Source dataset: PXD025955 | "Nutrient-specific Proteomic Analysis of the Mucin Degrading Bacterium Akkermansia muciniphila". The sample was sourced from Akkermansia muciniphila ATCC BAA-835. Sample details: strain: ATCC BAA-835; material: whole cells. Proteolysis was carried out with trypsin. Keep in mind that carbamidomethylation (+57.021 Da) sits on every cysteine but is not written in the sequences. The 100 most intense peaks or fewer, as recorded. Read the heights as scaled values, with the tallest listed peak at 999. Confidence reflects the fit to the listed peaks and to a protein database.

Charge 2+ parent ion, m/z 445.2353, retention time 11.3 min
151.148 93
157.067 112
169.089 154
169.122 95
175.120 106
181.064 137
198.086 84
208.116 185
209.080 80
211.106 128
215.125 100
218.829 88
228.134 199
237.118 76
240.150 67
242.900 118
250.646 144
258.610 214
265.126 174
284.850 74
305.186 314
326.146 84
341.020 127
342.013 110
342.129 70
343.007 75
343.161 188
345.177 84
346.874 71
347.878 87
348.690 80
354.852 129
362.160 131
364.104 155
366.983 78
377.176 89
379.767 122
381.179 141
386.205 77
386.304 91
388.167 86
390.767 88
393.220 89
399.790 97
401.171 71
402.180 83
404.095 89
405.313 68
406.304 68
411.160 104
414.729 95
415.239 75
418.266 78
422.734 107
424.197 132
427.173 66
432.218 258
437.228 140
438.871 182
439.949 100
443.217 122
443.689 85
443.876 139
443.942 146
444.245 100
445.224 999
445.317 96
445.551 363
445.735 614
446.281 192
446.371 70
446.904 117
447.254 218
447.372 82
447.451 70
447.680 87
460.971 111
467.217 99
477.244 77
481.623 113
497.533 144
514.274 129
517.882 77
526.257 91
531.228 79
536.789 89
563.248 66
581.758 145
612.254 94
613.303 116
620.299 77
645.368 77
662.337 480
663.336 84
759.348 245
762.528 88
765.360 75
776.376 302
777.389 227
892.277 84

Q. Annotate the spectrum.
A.
305.186: y_3 +GTK
418.266: y_4 +I
662.337: y_6 +DE
776.376: y_7 +N
228.134: b_2 +IN
343.161: b_3 +D
759.348: y_7-17
211.106: b_2-17
663.336: y_6 iso1

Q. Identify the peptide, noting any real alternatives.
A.
1. INDEIGTK 95%